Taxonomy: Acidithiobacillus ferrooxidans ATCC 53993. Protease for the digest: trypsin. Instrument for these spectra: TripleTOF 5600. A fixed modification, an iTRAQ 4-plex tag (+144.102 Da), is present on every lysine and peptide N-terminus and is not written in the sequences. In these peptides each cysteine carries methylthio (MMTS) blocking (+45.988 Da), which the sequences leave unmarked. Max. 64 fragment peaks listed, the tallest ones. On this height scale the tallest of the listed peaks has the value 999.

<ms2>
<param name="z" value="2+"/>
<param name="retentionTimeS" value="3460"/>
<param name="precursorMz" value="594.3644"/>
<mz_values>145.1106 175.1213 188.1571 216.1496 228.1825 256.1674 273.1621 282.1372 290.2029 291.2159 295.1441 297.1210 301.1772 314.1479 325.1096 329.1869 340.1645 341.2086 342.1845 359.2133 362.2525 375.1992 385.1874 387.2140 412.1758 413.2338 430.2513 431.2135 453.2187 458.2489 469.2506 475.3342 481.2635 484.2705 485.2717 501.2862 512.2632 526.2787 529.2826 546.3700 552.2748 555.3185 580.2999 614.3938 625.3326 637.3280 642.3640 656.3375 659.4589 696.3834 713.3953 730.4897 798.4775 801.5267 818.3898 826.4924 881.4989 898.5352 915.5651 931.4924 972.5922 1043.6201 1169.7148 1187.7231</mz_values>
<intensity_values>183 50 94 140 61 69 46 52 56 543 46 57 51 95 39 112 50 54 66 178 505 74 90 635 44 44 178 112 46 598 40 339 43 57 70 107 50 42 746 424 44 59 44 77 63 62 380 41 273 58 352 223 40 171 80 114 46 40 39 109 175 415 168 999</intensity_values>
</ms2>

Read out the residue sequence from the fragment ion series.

Precursor m/z 594.3644, charge 2+, neutral mass 1186.714 Da.

y ladder as read from the C-terminus, with water plus a proton (19.018) as the base:
y1 291.2159: +272.1981 = K(+144.10)
y2 362.2525: +71.0366 = A
y3 475.3342: +113.0817 = L/I
y4 546.3700: +71.0358 = A
y5 659.4589: +113.0889 = L/I
y6 730.4897: +71.0308 = A
y7 801.5267: +71.0370 = A
y8 915.5651: +114.0384 = N
y9 972.5922: +57.0271 = G
From the last y ion up to MH+: 215.13 = A with the terminal +144.10

Starting from a proton (1.007), the b series reads from the N-terminus:
b1 216.1496: +215.1423 = A with the terminal +144.10
b3 387.2140: +171.0644 = tentatively G + N, order unknown
b4 458.2489: +71.0349 = A
b5 529.2826: +71.0337 = A
b6 642.3640: +113.0814 = L/I
b7 713.3953: +71.0313 = A
b8 826.4924: +113.0971 = L/I
Difference between MH+ less water and the last b ion: 343.22 = tentatively A + K(+144.10), order unknown

It matches AGNAALALAK, which is 1186.728 Da by calculation. The ladders do not distinguish L from I.

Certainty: secure
Annotated peaks: y1 (291.2159); y2 (362.2525); y3 (475.3342); y4 (546.3700); y5 (659.4589); y6 (730.4897); y7 (801.5267); y8 (915.5651); y9 (972.5922); b1 (216.1496); b3 (387.2140); b4 (458.2489); b5 (529.2826); b6 (642.3640); b7 (713.3953); b8 (826.4924); y8-17 (898.5352); b5-17 (512.2632); b6-17 (625.3326); b7-17 (696.3834); a3 (359.2133); a4 (430.2513); a5 (501.2862); precursor (1187.7231); whole tag (145.1106)